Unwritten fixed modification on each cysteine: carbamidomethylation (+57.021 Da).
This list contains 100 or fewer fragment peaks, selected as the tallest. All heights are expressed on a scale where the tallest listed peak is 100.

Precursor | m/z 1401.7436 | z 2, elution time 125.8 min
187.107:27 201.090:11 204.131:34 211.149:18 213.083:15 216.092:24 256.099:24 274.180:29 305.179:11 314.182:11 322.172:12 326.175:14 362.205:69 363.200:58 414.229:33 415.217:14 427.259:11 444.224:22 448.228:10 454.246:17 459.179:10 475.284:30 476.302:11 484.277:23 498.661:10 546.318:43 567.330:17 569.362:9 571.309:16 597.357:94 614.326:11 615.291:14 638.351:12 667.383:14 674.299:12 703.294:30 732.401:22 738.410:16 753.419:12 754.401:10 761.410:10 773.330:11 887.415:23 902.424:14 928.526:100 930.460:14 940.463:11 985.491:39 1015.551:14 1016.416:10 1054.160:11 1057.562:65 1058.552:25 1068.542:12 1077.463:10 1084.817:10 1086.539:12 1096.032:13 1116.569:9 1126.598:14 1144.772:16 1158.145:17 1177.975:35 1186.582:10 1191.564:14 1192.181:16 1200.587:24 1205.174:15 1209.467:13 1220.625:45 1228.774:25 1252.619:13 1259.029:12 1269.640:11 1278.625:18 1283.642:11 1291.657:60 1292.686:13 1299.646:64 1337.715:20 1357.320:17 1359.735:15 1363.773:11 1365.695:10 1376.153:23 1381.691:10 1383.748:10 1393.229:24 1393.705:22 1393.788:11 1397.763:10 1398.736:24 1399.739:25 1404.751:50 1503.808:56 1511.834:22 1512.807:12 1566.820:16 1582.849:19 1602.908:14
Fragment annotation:
- y2 +GK, 204.131
- y3 +T, 305.179
- y4 +G, 362.205
- y5 +I, 475.284
- y6 +A, 546.318
- y7 +W, 732.401
- y9 +PV, 928.526
- y10 +E, 1057.562
- y11 +Y, 1220.625
- y12 +A, 1291.657
- y13 +L, 1404.751
- y14 +V, 1503.808
- y15 +V, 1602.908
- b6, 597.357
- b9 +SDW, 985.491
- b10 +T, 1086.539
- b11 +N, 1200.587
- b12 +V, 1299.646
- b13 +V, 1398.736
- b14 +L, 1511.834
- b15 +A, 1582.849
- y2-NH3, 187.107
- b10-H2O, 1068.542
- b13-NH3, 1381.691
- a6, 569.362
- a10, 1058.552
- parent-NH3^2, 1393.229
- internal LVSD, 415.217
- internal PVWA, 454.246
- internal PVWAI, 567.330
- b13 13C, 1399.739
Top candidate: AIAELVSDWTNVVLAYEPVWAIGTGK
Probability correct: 98%
Modified residues: none | Chemical formula: C131H200N30O38 | Precursor mass error: +3.1 ppm | Precursor neutral mass: 2801.473 Da | Order not fixed by the main ion series: A1-V6, S7-W9, P18-V19, G25-K26

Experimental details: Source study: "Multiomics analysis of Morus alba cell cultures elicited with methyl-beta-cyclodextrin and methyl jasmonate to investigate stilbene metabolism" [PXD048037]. Sample origin: Morus alba. Sample details: material: suspension culture cells; extract: total protein, phenol extraction, tryptic digest. For digestion, trypsin was used. Tandem mass spectra were obtained on 6550 iFunnel Q-TOF LC/MS by means of CID fragmentation.